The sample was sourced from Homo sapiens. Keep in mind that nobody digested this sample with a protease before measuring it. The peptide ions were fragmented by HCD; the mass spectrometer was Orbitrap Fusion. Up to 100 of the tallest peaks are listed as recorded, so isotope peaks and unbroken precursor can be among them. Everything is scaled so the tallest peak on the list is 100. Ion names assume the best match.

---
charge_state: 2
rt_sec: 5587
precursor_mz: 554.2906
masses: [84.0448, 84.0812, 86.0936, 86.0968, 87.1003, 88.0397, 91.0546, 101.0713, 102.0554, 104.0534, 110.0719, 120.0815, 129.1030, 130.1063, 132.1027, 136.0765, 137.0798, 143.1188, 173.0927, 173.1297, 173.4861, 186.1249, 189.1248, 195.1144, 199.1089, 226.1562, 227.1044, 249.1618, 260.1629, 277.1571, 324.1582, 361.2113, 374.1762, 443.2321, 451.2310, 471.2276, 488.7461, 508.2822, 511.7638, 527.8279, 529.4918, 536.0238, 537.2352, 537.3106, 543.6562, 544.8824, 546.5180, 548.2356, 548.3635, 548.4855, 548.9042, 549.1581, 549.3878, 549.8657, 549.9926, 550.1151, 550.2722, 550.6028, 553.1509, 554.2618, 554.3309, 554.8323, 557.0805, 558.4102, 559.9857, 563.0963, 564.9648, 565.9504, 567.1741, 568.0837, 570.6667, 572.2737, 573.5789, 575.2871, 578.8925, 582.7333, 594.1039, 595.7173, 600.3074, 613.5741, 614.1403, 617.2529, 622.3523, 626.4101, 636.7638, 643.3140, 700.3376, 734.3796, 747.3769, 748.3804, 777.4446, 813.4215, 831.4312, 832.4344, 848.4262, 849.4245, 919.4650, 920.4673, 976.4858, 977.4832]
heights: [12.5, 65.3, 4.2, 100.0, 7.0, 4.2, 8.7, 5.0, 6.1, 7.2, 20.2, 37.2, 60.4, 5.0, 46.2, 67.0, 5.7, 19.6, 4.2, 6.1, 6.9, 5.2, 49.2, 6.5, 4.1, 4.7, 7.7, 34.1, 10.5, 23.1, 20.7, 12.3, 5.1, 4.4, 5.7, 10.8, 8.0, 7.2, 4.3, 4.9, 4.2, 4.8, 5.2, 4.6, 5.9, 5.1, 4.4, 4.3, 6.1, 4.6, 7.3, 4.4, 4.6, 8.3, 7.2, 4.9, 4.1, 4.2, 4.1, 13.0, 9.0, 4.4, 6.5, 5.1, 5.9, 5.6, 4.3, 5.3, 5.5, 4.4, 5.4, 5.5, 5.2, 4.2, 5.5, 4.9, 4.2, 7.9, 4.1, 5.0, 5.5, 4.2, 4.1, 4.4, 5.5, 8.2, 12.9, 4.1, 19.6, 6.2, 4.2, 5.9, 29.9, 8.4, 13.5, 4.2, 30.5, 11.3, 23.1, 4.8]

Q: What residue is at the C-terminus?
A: The residue is leucine or isoleucine (L/I).

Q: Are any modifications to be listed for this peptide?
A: None.

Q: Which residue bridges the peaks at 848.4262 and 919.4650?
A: The distance between the peaks is 71.0388, which fits the residue mass of alanine (A), 71.0371.

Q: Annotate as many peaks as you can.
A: 84.0448 (E-H2O immonium), 86.0968 (L/I immonium), 87.1003 (L/I immonium+i), 102.0554 (E immonium), 120.0815 (F immonium), 132.1027 (y1), 136.0765 (Y immonium), 137.0798 (Y immonium+i), 173.0927 (int TA), 189.1248 (y2), 195.1144 (int PP), 199.1089 (int PE-CO), 227.1044 (int PE), 249.1618 (a2), 260.1629 (y3), 277.1571 (b2), 324.1582 (int PPE), 361.2113 (y4), 374.1762 (int PEF), 471.2276 (int PPEF), 508.2822 (y5), 572.2737 (int PPEFT), 600.3074 (b5), 643.3140 (int PPEFTA), 734.3796 (y7), 747.3769 (b6), 748.3804 (b6+i), 813.4215 (y8-H2O), 831.4312 (y8), 832.4344 (y8+i), 848.4262 (b7), 849.4245 (b7+i), 919.4650 (b8), 920.4673 (b8+i), 976.4858 (b9), 977.4832 (b9+i)

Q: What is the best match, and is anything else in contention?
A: YLPPEFTAGL
Estimated confidence: 99%

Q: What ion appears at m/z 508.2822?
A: What appears at m/z 508.2822 is y5, namely the last 5 residues (FTAGL), charge 1+.